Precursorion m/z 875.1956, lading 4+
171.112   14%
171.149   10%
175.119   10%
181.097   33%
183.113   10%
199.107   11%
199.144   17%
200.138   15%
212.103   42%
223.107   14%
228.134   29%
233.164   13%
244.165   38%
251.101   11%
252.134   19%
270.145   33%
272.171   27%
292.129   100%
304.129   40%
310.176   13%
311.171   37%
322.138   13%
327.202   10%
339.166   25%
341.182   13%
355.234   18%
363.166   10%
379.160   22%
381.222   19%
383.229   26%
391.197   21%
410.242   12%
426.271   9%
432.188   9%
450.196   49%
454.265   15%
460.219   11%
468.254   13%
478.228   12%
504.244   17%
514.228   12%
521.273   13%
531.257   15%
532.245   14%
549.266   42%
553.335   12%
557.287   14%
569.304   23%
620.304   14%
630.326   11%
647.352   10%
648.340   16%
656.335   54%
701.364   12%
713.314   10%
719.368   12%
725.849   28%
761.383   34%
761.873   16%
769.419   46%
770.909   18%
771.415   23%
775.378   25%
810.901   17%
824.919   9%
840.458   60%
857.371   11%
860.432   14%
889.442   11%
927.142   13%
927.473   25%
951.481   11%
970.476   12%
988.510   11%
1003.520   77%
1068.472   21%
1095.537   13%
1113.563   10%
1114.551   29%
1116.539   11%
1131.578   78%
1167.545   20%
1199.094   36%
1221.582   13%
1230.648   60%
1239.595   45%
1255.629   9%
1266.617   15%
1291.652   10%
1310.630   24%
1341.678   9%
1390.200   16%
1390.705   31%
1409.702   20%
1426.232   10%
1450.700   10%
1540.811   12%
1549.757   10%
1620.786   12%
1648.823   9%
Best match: ASYQVVAPTALPQRDTDGSPNVVQYALSTSHPK [high]
Mods: none; Chemical formula: C153H241N43O51; Calculated mass: 3496.7587 Da; Mass error: -1.5 ppm; Matched intensity: 70%; Bonds covered: 19 of 32; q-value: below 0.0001; Source protein: Excalibur calcium-binding domain-containing protein (SPO2968, Q5LP81); Position in protein: 203-235; Organism: Ruegeria pomeroyi
Peak labels: 244.165 is y2, 381.222 is y3, 468.254 is y4, 569.304 is y5, 656.335 is y6, 769.419 is y7, 840.458 is y8, 1003.520 is y9, 1131.578 is y10, 1230.648 is y11, 1540.811 is y14, 770.909 is y14(2+), 1199.094 is y22(2+), 1255.629 is y23(2+), 1341.678 is y25(2+), 1390.200 is y26(2+), 927.142 is y26(3+), 322.138 is b3, 450.196 is b4, 549.266 is b5, 648.340 is b6, 719.368 is b7, 988.510 is b10, 1113.563 is y10-18, 1114.551 is y10-17, 557.287 is y10-18(2+), 304.129 is b3-18, 432.188 is b4-18, 531.257 is b5-18, 532.245 is b5-17, 630.326 is b6-18, 701.364 is b7-18, 970.476 is b19-18(2+), 521.273 is a5, 171.112 is VA internal, 171.149 is VV-28 internal, 181.097 is PT-18 internal, 199.107 is PT internal, 199.144 is VV internal, 200.138 is QV-28 internal, 212.103 is PN internal, 223.107 is SY-28 internal, 228.134 is QV internal, 251.101 is SY internal, 252.134 is APT-18 internal, 270.145 is APT internal, 292.129 is YQ internal, 311.171 is PNV internal, 327.202 is QVV internal, 341.182 is APTA internal, 363.166 is QYA internal, 379.160 is SYQ internal, 383.229 is PTAL internal, 391.197 is YQV internal, 410.242 is ALPQ internal, 478.228 is SYQV internal, 771.415 is y14(2+) iso1, 927.473 is y26(3+) iso1, 1390.705 is y26(2+) iso1

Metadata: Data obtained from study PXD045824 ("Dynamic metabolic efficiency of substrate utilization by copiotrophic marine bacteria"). Organisms in this study: Alteromonas macleodii and Ruegeria pomeroyi DSS-3. Recorded for this sample: strain: DSS-3; material: cells; medium: glucose + acetate. Proteolysis was carried out with trypsin. Instrument | Orbitrap Fusion.